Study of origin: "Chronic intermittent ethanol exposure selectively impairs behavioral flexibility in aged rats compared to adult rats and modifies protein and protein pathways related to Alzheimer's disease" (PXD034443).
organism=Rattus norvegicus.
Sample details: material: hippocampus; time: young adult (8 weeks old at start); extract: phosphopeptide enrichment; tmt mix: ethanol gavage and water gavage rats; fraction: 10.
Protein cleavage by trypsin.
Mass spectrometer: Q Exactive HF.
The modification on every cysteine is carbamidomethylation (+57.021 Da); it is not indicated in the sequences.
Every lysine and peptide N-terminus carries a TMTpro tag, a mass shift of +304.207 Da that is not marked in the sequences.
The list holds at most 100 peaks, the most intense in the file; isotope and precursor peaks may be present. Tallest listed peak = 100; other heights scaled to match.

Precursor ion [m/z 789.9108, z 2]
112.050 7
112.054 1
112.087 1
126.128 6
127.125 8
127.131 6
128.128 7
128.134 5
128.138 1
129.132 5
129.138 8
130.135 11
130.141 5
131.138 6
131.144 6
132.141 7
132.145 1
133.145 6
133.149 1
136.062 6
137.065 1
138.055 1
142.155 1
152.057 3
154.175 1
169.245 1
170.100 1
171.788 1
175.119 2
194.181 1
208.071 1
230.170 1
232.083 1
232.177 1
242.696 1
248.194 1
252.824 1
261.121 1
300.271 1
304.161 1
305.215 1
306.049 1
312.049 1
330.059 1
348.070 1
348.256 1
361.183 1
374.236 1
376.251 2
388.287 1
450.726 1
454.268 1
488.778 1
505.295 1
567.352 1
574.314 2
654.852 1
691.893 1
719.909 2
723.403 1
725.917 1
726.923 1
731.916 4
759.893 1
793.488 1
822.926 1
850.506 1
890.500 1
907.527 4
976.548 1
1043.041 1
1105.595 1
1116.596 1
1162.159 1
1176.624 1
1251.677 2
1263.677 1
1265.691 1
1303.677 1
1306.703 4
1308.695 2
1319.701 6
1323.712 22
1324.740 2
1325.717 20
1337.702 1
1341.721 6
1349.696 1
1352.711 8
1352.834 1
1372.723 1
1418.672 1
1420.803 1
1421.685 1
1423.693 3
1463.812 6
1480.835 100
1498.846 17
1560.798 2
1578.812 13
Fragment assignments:
* 175.119 = y1 +R
* 304.161 = y2 +E
* 361.183 = y3 +G
* 793.488 = y4 +K
* 850.506 = y5 +G
* 907.527 = y6 +G
* 454.268 = y6++
* 376.251 = b1 +A
* 505.295 = b2 +E
* 890.500 = y6-NH3
* 976.548 = y7-H3PO4
* 488.778 = y7-H3PO4++
* 1105.595 = y8-H3PO4
* 574.314 = b3-H3PO4
* 1306.703 = b8-H3PO4
* 348.256 = a1
* 1578.812 = prec
* 112.087 = R-NH3 immonium
* 305.215 = intact tag
* 126.128 = reporter
* 127.125 = reporter
* 127.131 = reporter
* 128.128 = reporter
* 128.134 = reporter
* 128.138 = reporter
* 129.132 = reporter
* 129.138 = reporter
* 130.135 = reporter
* 130.141 = reporter
* 131.138 = reporter
* 131.144 = reporter
* 132.141 = reporter
* 132.145 = reporter
* 133.145 = reporter
* 133.149 = reporter
ID: AES[+79.9663]GGKGER (90%)
Chemical formula: C50[13C]14H110N15[15N]4O24P; Theoretical neutral mass: 1577.8060 Da; Precursor mass error: +0.7 ppm; Explained intensity: 34%; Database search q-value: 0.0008; Species: Rattus norvegicus